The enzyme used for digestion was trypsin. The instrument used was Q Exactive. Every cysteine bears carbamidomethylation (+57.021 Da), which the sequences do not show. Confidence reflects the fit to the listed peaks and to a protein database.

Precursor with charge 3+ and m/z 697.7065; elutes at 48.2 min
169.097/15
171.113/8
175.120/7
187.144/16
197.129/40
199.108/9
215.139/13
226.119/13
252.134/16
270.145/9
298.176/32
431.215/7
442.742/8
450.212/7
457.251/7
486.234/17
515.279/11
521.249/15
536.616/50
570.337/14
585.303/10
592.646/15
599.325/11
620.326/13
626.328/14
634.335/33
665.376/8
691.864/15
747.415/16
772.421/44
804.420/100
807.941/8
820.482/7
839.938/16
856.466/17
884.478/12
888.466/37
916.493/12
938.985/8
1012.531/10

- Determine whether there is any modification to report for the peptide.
  Yes, the peptide has oxidation on M19.

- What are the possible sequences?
  LTTPAPQGEALQHILAAGM(ox)R
Reliability: 0.99

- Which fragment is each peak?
  804.420	y15++
772.421	y15-CH4SO++
197.129	b2-H2O
888.466	y17++
634.335	y6
298.176	b3-H2O
856.466	y17-CH4SO++
747.415	y7
187.144	a2
252.134	internal-TPA-H2O
839.938	y16++
169.097	internal-PA
691.864	y13++
521.249	y5
592.646	y17+++
570.337	y6-CH4SO
626.328	y18+++
226.119	internal-PQ
215.139	b2
884.478	y8
1012.531	y9
270.145	internal-TPA
199.108	internal-TP
442.742	y8++
938.985	y18++
807.941	y16-CH4SO++
171.113	internal-TP-CO
450.212	y4
820.482	y8-CH4SO
457.251	y5-CH4SO
175.120	y1